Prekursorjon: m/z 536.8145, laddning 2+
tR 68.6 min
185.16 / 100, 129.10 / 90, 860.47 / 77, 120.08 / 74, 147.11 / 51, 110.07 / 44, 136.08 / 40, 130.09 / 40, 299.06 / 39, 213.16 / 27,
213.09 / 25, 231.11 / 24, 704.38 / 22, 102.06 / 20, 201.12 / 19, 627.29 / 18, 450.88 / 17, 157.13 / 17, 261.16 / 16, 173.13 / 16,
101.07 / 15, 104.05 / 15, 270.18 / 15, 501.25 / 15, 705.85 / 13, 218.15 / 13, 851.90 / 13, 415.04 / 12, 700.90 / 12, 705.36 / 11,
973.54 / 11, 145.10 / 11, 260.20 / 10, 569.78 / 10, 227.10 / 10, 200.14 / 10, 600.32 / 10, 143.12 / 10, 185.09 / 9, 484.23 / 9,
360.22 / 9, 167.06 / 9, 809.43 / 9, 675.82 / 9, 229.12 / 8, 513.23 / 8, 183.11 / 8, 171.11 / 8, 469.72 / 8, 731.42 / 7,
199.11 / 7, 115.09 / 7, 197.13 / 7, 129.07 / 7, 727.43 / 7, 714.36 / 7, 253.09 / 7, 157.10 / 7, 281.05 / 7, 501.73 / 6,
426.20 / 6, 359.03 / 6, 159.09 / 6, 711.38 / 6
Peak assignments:
147.11,y1
261.16,y2
360.22,y3
704.38,y6
860.47,y8
973.54,y9
213.16,b2
270.18,b3
600.32,b6
129.10,y1-H2O
130.09,y1-NH3
185.16,a2
101.07,immonium Q
Sequence: VIGVCQLVNK 0.99
Modified residues: none | Error: +3.2 ppm | Share of listed intensity explained: 41% | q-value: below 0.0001 | Order not fixed by the main ion series: C5-Q6

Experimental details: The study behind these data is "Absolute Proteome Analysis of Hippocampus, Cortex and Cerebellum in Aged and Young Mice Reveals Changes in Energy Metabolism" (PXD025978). Sample species: Mus musculus. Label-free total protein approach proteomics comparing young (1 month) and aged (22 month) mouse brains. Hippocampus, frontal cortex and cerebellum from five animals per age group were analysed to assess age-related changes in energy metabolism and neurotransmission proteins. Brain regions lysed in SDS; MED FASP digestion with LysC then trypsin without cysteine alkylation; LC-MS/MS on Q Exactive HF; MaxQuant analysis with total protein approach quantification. Conditions of this sample: strain: C57BL/10J; extract: SDS lysate, MED FASP LysC and trypsin digest. Digestion of the proteins employed trypsin. Acquired on Q Exactive HF with HCD.